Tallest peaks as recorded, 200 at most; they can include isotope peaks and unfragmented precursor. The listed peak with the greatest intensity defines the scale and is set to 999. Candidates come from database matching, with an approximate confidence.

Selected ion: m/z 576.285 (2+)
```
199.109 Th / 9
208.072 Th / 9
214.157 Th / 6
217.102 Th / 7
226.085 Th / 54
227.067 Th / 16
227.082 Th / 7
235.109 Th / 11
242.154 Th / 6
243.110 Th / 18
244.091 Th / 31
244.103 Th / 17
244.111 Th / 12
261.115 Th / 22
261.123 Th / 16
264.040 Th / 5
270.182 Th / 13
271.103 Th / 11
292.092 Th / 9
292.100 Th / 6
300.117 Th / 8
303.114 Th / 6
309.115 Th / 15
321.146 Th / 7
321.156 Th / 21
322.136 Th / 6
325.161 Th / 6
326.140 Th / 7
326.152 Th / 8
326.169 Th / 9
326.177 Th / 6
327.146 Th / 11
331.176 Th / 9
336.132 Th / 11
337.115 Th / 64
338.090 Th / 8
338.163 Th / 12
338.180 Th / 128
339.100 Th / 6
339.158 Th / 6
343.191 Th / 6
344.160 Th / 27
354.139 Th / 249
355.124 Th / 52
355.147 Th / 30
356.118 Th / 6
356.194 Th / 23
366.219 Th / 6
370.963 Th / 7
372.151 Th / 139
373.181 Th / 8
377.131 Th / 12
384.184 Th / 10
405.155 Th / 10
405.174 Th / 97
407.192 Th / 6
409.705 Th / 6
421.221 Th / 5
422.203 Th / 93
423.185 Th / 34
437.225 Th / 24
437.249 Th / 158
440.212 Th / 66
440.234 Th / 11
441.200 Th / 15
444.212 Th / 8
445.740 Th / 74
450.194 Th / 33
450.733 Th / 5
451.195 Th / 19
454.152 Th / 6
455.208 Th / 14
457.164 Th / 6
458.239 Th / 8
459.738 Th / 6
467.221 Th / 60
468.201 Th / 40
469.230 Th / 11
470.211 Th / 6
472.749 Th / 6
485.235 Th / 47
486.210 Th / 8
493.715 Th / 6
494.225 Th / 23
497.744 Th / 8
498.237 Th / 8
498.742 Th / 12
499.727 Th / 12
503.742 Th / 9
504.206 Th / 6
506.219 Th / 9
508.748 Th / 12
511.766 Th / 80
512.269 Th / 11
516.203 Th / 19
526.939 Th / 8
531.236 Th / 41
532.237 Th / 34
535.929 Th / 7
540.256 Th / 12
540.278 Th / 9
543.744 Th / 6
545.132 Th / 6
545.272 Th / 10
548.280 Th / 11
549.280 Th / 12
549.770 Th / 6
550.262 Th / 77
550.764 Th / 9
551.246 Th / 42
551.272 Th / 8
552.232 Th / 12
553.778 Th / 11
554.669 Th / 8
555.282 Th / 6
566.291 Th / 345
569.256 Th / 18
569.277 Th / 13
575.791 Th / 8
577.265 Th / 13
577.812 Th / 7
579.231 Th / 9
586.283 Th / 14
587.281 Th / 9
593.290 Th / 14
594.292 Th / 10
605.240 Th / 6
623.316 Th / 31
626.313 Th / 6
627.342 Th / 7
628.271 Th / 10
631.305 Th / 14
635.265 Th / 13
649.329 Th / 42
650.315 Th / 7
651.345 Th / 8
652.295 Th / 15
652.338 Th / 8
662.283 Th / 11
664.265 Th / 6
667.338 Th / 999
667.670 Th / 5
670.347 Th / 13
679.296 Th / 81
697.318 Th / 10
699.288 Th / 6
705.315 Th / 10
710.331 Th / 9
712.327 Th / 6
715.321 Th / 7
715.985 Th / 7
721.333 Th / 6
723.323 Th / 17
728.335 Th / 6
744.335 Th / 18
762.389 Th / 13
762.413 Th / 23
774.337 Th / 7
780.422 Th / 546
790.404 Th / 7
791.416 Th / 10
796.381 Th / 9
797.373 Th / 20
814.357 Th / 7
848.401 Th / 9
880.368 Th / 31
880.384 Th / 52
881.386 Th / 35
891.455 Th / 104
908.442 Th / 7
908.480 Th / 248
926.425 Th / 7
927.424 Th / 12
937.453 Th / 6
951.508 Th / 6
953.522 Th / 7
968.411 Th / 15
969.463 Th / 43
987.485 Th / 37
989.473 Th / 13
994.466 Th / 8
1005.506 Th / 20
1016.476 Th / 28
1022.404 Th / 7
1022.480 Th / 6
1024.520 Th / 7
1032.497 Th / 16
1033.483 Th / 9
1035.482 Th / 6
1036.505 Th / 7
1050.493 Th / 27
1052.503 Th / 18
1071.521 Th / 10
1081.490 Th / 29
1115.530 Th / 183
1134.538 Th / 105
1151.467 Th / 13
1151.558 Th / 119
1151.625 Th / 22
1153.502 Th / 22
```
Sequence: ENQLTEVYR (confident)
Mods: none; Elemental formula: C49H78N14O18; Share of listed intensity explained: 56%; Bond coverage: 7 of 8; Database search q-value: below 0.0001; Protein match: Uncharacterized protein (Amuc_1473, B2UL22); Position in protein: 266-274; Precursor neutral mass: 1150.555 Da
Identified fragments: b2-NH3 at 227.067, internal NQ at 243.110, b2 at 244.091, y2-NH3 at 321.156, y2 at 338.180, b3-H2O at 354.139, b3-NH3 at 355.124, internal NQL at 356.194, b3 at 372.151, y3 at 437.249, y7-H2O++ at 445.740, b4-H2O at 467.221, b4 at 485.235, y8++ at 511.766, y8++ isotope at 512.269, y4-H2O at 548.280, y4 at 566.291, b5-NH3 at 569.256, b5 at 586.283, y5-H2O at 649.329, y5-NH3 at 650.315, y5 at 667.338, b6-H2O at 697.318, b6 at 715.321, y6-H2O at 762.413, y6 at 780.422, b7-H2O at 796.381, y7-NH3 at 891.455, y7 at 908.480, precursor at 1151.558

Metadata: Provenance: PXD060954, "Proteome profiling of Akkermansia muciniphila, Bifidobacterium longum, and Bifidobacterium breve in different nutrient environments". The sample was sourced from Akkermansia muciniphila ATCC BAA-835. Sample details: strain: ATCC BAA-835; treatment: monoculture; medium: BHI base medium; material: cell pellet; time: 24 h. The proteins underwent trypsin digestion. Recorded on timsTOF Pro.